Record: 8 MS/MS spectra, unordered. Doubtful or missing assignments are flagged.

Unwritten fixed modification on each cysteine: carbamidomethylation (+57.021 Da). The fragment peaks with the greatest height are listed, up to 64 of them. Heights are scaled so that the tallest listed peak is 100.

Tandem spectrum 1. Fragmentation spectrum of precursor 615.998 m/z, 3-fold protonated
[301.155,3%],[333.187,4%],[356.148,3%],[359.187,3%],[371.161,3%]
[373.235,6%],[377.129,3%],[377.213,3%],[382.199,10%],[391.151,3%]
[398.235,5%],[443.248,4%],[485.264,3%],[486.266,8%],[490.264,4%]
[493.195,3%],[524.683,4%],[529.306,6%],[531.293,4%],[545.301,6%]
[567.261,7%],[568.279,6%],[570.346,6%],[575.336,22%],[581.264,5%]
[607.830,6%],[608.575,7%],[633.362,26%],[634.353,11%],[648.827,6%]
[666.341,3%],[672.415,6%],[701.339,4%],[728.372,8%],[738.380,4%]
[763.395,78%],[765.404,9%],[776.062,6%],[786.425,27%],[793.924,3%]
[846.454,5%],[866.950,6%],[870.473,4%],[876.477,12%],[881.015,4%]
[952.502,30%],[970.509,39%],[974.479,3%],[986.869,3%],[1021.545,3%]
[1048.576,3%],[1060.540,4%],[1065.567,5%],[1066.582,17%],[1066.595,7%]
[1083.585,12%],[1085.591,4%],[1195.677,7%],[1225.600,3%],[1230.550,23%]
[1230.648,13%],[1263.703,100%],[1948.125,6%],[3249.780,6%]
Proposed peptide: not identified
Observed mass: 1844.972 Da

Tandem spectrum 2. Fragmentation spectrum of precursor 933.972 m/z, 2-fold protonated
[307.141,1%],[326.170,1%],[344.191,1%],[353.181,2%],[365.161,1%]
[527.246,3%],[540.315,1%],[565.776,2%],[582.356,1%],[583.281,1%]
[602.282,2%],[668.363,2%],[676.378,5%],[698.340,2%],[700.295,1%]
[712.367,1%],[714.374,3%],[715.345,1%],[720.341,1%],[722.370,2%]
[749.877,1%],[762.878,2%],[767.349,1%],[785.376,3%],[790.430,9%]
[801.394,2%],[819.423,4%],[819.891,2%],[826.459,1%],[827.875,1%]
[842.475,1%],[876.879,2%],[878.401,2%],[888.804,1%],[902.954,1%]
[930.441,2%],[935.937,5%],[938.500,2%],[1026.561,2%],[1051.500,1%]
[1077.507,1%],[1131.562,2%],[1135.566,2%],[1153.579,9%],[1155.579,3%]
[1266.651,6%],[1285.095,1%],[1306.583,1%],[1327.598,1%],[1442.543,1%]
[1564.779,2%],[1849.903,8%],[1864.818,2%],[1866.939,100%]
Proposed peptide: ETLEQLSEFNDSLK[hydroxyisobutyryl]K
Chance of being right: 85%
Runners-up: n/a
Formula: C81H131N19O31
Calculated mass: 1865.9258 Da
Protein: Protein LZIC (Lzic, Q8K3C3)
Observed mass: 1865.929 Da
Fragment assignments: 1866.939 parent; 1153.579 y9; 790.430 y6; 1266.651 y10; 676.378 y5; 714.374 b6; 1135.566 y9-H2O; 801.394 b7; 930.441 b8; 1077.507 b9; 583.281 b5-H2O; 1306.583 b11; 326.170 b3-H2O

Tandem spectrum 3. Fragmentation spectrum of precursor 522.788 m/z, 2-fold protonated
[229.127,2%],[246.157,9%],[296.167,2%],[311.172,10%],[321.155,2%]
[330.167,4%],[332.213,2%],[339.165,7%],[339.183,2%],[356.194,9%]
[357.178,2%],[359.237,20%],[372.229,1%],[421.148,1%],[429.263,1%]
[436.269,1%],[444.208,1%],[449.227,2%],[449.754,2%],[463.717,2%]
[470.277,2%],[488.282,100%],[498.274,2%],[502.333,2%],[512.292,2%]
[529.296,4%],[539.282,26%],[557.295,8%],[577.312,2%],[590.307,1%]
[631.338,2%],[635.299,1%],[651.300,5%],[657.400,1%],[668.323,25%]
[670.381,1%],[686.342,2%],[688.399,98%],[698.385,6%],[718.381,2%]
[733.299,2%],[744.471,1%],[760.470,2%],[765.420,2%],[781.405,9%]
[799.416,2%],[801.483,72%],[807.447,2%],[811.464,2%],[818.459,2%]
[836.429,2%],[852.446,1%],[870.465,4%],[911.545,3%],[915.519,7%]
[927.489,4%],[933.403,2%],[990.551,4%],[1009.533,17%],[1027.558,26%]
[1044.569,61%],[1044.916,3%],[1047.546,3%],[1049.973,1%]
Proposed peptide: ENLK[Lactyl]EIAR
Chance of being right: 90%
Runners-up: n/a
Formula: C44H77N13O16
Calculated mass: 1043.5611 Da
Protein: Methylmalonate-semialdehyde/malonate-semialdehyde dehydrogenase [acylating], mitochondrial (Aldh6a1, Q9EQ20)
Observed mass: 1043.561 Da
Fragment assignments: 488.282 y4; 688.399 y5; 801.483 y6; 1044.569 parent; 539.282 b4-H2O; 668.323 b5-H2O; 359.237 y3; 781.405 b6-H2O; 246.157 y2; 557.295 b4; 339.165 b3-H2O; 915.519 y7; 330.167 int K[Lactyl]E; 529.296 a4; 870.465 b7; 799.416 b6; 470.277 y4-H2O; 449.754 y7-NH3(2+); 686.342 b5; 357.178 b3; 229.127 y2-NH3; 852.446 b7-H2O; 670.381 y5-H2O

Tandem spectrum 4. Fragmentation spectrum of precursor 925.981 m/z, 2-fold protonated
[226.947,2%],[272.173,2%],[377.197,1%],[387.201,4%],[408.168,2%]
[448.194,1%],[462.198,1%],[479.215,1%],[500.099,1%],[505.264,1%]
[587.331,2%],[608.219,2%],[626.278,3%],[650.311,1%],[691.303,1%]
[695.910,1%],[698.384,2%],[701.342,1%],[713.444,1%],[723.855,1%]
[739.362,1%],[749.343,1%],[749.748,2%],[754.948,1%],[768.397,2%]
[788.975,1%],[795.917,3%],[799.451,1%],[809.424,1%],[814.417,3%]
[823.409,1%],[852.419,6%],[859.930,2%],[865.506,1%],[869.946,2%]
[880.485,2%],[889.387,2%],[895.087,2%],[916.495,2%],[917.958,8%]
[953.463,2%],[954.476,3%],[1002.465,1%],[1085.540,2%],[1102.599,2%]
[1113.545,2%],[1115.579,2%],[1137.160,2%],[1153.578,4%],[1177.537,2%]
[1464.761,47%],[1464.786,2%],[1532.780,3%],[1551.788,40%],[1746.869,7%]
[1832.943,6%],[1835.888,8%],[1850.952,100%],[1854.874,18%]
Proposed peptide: LWSPK[hydroxyisobutyryl]TVTDLENAYK
Chance of being right: 40%
Runners-up: n/a
Observed mass: 1849.947 Da
Fragment assignments: 1850.952 parent; 1464.761 y12; 1551.788 y13; 852.419 y7; 387.201 b3; 1153.578 y10; 880.485 b7-H2O; 953.463 y8; 272.173 a2; 698.384 b5; 799.451 b6

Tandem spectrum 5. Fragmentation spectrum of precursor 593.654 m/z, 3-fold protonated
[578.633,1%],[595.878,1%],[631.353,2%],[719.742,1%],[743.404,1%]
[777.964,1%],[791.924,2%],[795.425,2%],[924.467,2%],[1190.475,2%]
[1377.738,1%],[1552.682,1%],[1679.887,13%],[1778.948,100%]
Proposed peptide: VPFK[hydroxyisobutyryl]QGLEYYHALK
Chance of being right: 35%
Runners-up: n/a
Observed mass: 1777.940 Da
Fragment assignments: 1778.948 parent; 1679.887 y13; 791.924 y12(2+); 631.353 y5; 743.404 b6

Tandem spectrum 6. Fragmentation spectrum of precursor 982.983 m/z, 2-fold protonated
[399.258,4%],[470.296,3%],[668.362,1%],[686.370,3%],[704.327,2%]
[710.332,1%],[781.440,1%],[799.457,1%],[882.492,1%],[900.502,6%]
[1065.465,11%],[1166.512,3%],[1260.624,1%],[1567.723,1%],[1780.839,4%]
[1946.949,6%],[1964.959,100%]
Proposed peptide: VK[hydroxyisobutyryl]QDM[Oxidation]PPPGGYGPIDYK picked at isotope +1
Chance of being right: 40%
Runners-up: n/a
Observed mass: 1963.951 Da (M+1 peak)
Fragment assignments: 704.327 b5; 1260.624 y12

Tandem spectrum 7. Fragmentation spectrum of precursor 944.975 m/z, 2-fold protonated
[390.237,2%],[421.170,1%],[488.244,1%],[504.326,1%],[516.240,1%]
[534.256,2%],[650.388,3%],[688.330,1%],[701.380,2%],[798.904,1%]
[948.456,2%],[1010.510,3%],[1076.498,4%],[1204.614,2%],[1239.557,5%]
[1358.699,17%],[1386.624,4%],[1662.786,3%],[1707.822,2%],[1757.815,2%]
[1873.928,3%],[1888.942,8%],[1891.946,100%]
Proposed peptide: ILYLFYEDMK[hydroxyisobutyryl]ENPK
Chance of being right: 35%
Runners-up: n/a
Observed mass: 1887.935 Da
Fragment assignments: 1888.942 parent; 1239.557 y9; 1386.624 y10; 1076.498 y8; 650.388 b5; 1662.786 y12; 390.237 b3; 1757.815 y13-H2O; 701.380 y5

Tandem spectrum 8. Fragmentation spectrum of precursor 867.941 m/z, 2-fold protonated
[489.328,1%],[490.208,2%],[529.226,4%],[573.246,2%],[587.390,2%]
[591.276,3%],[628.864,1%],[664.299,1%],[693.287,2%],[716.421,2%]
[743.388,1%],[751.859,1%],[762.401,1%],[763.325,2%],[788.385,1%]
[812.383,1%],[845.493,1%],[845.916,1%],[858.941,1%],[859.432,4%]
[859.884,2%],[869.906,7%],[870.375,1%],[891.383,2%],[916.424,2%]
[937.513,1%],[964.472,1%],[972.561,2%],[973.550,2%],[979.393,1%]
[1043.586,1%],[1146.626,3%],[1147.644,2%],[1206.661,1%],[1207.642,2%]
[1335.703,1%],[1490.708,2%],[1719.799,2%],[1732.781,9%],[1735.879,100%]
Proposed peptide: AAGAEEYAQQEVVK[hydroxyisobutyryl]R
Chance of being right: 40%
Runners-up: n/a
Observed mass: 1733.867 Da
Fragment assignments: 529.226 b6; 859.432 parent-NH3(2+); 972.561 y7; 891.383 b9; 716.421 y5; 587.390 y4; 763.325 b8; 858.941 parent-H2O(2+); 1043.586 y8; 1206.661 y9; 1335.703 y10; 788.385 y13-NH3(2+)

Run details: Organism of origin: Mus musculus. The digest was prepared with trypsin. Spectra were acquired on timsTOF Pro. Charge deconvolution was applied to those fragments whose charge was readable.